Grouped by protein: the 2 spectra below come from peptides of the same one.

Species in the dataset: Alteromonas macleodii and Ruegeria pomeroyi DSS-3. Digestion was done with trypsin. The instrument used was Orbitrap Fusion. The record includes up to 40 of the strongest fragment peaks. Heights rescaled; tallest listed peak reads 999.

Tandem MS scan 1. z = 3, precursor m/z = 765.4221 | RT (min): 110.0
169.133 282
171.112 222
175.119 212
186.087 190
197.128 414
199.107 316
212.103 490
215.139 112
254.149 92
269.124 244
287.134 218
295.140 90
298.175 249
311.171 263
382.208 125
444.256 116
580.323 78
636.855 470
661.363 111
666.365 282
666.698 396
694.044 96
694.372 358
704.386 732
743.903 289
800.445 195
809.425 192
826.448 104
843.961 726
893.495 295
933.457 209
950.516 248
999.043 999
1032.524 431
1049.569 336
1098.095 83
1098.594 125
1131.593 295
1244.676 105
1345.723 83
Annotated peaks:
* 175.12 = y1 +R
* 444.26 = y4 +PAT
* 826.45 = y7 +PER
* 636.86 = y11++
* 694.37 = y12++ +D
* 743.90 = y13++ +V
* 800.45 = y14++ +L
* 843.96 = y15++ +S
* 893.50 = y16++ +V
* 950.52 = y17++ +N
* 999.04 = y18++ +P
* 666.37 = y18+++
* 1049.57 = y19++ +T
* 1098.10 = y20++ +P
* 197.13 = b2 +VP
* 298.18 = b3 +T
* 809.43 = y7-NH3
* 169.13 = a2
* 171.11 = internal PT-CO
* 199.11 = internal PT
* 212.10 = internal PN
* 311.17 = internal PNV
* 666.70 = y18+++ M+1
* 1098.59 = y20++ M+1
Proposed peptides:
1) VPTPNVSLVDLSFVPERPATR | 0.99

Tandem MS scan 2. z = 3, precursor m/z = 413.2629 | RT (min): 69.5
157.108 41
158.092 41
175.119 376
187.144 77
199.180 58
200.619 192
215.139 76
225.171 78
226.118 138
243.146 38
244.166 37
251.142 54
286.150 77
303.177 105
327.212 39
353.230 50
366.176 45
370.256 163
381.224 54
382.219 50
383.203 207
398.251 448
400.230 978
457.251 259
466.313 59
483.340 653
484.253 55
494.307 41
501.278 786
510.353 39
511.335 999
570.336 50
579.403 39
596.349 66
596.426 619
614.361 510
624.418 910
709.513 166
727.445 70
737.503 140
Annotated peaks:
* 175.12 = y1 +R
* 303.18 = y2 +Q
* 400.23 = y3 +P
* 200.62 = y3++
* 501.28 = y4 +T
* 251.14 = y4++
* 614.36 = y5 +I
* 727.45 = y6 +L
* 327.21 = b3 +RIG
* 398.25 = b4 +A
* 511.34 = b5 +L
* 624.42 = b6 +L
* 737.50 = b7 +I
* 157.11 = y1-H2O
* 158.09 = y1-NH3
* 286.15 = y2-NH3
* 382.22 = y3-H2O
* 383.20 = y3-NH3
* 484.25 = y4-NH3
* 596.35 = y5-H2O
* 381.22 = b4-NH3
* 494.31 = b5-NH3
* 370.26 = a4
* 483.34 = a5
* 596.43 = a6
* 187.14 = internal IT-CO
* 215.14 = internal IT
* 226.12 = internal PQ
Proposed peptides:
1) RIGALLITPQR | 0.99

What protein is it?
Glyceraldehyde-3-phosphate dehydrogenase (gap-1, Q5LVK0, Ruegeria pomeroyi).

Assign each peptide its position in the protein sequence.
VPTPNVSLVDLSFVPERPATR (233-253), RIGALLITPQR (328-338).

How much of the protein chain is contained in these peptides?
Out of 341 residues, 32; that is 9%.